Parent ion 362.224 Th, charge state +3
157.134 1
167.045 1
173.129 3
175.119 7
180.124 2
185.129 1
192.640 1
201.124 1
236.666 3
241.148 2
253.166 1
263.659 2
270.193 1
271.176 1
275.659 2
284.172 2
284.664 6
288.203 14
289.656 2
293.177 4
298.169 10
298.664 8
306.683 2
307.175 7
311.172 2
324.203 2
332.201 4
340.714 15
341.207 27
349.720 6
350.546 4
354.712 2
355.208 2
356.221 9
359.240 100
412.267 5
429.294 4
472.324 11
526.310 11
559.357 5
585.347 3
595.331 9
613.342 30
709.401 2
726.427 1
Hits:
* LRAANSLALR (99%)
Formula: C46H85N17O13
Monoisotopic mass: 1083.6513 Da
Bond coverage: 7 of 9
Measured neutral mass: 1083.650 Da
Stretches of unproven order: L1-R2
Identified fragments:
157.134 → LA-CO internal
173.129 → SL-CO internal
175.119 → y1
180.124 → y3++
185.129 → LA internal
201.124 → SL internal
236.666 → y4++
253.166 → b2-NH3
263.659 → b5++
270.193 → b2
271.176 → y2-NH3
288.203 → y2
298.169 → b6-H2O++
298.664 → b6-NH3++
307.175 → b6++
324.203 → b3-NH3
354.712 → b7-H2O++
355.208 → b7-NH3++
356.221 → precursor-H2O+++
359.240 → y3
412.267 → b4
472.324 → y4
526.310 → b5
559.357 → y5
585.347 → a6
595.331 → b6-H2O
613.342 → b6
709.401 → b7-NH3
726.427 → b7

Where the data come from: Sample conditions: run type: standard. The peptide ions were fragmented by HCD. Source: synthetic peptides.